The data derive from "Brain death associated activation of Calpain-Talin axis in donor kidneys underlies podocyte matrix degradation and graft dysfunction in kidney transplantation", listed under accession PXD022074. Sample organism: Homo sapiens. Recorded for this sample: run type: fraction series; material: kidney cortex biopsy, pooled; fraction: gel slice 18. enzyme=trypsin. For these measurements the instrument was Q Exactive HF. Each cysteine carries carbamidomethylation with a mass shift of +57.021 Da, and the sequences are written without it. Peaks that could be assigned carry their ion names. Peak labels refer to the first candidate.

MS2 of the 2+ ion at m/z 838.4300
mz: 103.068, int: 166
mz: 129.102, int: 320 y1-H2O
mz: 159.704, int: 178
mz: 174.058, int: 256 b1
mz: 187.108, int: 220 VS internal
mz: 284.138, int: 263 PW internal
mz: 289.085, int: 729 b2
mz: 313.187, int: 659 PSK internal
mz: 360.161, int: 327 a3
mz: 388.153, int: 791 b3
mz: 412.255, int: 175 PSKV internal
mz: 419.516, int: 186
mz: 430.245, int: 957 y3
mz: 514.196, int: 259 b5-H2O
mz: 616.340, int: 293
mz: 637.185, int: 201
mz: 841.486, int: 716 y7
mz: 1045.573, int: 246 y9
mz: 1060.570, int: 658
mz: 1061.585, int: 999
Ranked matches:
* [+42.0106]-MDVSGVGFPSKVPWK: 90%
PTMs: acetylation on the N-terminus | Elemental formula: C78H118N18O21S | Monoisotopic mass: 1674.8440 Da | Intensity explained: 69% | Backbone bonds with an ion: 6 of 14 | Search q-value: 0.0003